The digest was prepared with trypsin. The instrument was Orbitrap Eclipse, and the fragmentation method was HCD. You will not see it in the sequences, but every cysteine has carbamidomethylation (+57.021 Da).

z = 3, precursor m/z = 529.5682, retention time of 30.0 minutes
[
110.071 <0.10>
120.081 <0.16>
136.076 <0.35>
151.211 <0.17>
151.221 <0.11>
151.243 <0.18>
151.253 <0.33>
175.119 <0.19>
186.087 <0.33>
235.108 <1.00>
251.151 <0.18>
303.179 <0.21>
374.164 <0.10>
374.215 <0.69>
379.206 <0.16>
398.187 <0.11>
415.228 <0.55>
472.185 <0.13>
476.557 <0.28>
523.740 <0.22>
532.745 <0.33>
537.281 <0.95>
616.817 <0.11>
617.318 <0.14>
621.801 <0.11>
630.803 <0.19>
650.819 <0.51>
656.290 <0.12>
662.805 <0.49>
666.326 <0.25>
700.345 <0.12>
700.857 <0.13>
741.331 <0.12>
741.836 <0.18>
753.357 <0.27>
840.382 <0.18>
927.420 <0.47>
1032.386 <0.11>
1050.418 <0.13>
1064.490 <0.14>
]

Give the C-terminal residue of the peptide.
Arginine [R].

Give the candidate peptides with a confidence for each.
DFM[+15.9949]LHSSSEYAQR - 99%

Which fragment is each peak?
235.108 [a(2)] | 537.281 [y(4)] | 374.215 [y(3)] | 662.805 [y(11)++] | 927.420 [y(8)] | 136.076 [Imm-Y] | 532.745 [y(9)++] | 753.357 [y(6)] | 666.326 [y(5)] | 523.740 [y(9)-H2O++] | 303.179 [y(2)] | 630.803 [y(11)-CH4SO++] | 175.119 [y(1)] | 840.382 [y(7)] | 251.151 [int LH] | 120.081 [Imm-F] | 1064.490 [y(9)] | 1050.418 [b(9)] | 398.187 [int M[+15.9949]LH] | 374.164 [b(6)++] | 110.071 [Imm-H]

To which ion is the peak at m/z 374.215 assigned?
m/z 374.215 is y(3): the last 3 residues (AQR), charge 1+.

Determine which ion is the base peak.
The ion a(2) gives the peak at m/z 235.108; it corresponds to the first 2 residues (DF), charge 1+, minus CO.

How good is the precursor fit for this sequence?
The calculated m/z comes out at 529.5683, for an error of -0.2 ppm.

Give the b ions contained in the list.
b6 and b9.